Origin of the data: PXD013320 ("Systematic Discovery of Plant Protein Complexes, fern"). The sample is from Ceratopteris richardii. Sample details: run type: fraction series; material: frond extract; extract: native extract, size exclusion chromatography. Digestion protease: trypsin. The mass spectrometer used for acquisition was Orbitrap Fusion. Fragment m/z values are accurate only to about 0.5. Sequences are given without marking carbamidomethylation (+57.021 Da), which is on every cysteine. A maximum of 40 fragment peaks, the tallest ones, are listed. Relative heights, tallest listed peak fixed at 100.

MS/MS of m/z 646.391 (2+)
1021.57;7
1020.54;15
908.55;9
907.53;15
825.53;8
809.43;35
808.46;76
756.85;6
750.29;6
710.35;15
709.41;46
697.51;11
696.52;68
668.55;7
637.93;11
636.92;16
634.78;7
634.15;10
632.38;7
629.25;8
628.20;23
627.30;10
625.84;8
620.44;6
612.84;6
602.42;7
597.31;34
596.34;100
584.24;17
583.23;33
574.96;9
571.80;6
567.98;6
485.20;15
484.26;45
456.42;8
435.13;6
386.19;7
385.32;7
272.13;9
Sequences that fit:
  GVDLVVIPAGVPR - 0.99
Mods: none | Bond coverage: 4 of 12 | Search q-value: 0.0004 | Protein: malate dehydrogenase (KP509_28G059400, A0A8T2REE3) | Organism: Ceratopteris richardii | Order not shown by the fragments: G1-L4, P8-R13
Fragment ions: 596.34 y6+, 808.46 y8+, 696.52 b7+, 709.41 y7+, 484.26 b5+, 809.43 y8+ 13C, 597.31 y6+ 13C, 583.23 b6+, 584.24 b6+ 13C, 485.20 b5+ 13C, 710.35 y7+ 13C, 907.53 y9+, 1020.54 b11+ or y10+, 697.51 b7+ 13C, 272.13 b3+ or y2+, 908.55 y9+ 13C, 385.32 b4+